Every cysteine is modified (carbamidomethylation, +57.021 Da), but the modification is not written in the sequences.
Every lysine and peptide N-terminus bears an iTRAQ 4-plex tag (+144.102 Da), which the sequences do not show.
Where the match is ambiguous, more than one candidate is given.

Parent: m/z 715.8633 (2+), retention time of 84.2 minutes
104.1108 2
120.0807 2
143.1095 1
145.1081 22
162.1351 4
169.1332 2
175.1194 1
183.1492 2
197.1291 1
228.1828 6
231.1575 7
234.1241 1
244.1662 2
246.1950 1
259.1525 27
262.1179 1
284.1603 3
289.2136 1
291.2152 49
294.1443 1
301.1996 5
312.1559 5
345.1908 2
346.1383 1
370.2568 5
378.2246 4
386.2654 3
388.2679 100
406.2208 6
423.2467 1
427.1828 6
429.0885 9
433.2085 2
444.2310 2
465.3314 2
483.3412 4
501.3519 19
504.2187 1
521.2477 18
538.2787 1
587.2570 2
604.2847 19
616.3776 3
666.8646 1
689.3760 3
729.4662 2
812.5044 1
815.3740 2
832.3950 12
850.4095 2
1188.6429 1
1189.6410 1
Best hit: NFDT[+79.9663]LDLPK [confident]
Modified residues: phosphorylation on T4 | Formula: C56[13C]6H100N13[15N]2O21P | Error: +1.6 ppm | Organism: Homo sapiens | Stretches of unproven order: none
Annotation:
388.2679: y2
291.2152: y1
259.1525: b1
145.1081: tag ion
604.2847: b4-98
501.3519: y3
521.2477: b3
832.3950: b6-98
231.1575: a1
406.2208: b2
370.2568: y2-18
378.2246: a2
483.3412: y3-18
616.3776: y4
120.0807: imm. F
729.4662: y5
812.5044: y6-98
504.2187: b3-17

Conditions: Species sampled: Homo sapiens. Experimental condition: strain: HCT116; material: cells; extract: IMAC phosphopeptide enrichment; itraq mix: metastatic clone (116, 117) and non-metastatic parent clone (114, 115). Proteins were cut into peptides with trypsin. Spectra were acquired on LTQ Orbitrap Velos.